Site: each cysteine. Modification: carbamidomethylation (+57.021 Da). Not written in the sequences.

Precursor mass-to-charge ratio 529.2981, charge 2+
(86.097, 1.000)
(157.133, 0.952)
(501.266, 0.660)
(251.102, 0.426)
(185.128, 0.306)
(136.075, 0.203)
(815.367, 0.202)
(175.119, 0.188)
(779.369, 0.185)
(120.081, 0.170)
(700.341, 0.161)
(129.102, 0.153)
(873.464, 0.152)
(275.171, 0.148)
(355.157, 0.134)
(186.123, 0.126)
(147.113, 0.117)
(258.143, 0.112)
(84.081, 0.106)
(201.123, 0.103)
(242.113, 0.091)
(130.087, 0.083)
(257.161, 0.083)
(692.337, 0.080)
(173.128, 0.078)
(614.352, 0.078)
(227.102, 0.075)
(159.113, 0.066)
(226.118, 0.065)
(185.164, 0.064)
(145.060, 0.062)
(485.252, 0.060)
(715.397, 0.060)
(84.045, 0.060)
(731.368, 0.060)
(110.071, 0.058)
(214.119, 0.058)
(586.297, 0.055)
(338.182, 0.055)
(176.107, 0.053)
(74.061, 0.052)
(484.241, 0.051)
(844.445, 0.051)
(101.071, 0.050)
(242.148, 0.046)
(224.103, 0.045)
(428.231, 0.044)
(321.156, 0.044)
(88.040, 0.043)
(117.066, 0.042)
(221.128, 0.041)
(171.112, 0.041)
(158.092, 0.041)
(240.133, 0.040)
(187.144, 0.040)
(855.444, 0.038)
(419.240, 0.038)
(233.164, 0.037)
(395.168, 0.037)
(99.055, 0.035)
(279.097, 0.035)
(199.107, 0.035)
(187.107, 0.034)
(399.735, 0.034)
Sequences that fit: {"ALGTTLPEQK": "confident"}
Chemical formula: C46H80N12O16; Mass error: +0.1 ppm; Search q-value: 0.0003; Neutral mass: 1056.582 Da; Order taken from the database: A1-L2, P7-E8
Peak annotations: imm(T) (74.061) | imm(E-H2O) (84.045) | imm(K-NH3) (84.081) | imm(L/I) (86.097) | imm(Q) (101.071) | y1-H2O (129.102) | y1-NH3 (130.087) | y1 (147.113) | a2 (157.133) | internal LG (171.112) | b2 (185.128) | internal PE-CO (199.107) | internal PE (227.102) | b3 (242.148) | y2-H2O (257.161) | y2-NH3 (258.143) | y2 (275.171) | y8-H2O²⁺ (428.231) | y4-NH3 (484.241) | y4 (501.266) | y5 (614.352) | y6 (715.397) | y8 (873.464)

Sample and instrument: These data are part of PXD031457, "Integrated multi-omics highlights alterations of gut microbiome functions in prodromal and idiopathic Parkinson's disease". Sample conditions: organism: human gut metagenome; material: feces. Peptides were produced with trypsin as the protease. The spectra were recorded on Q Exactive HF.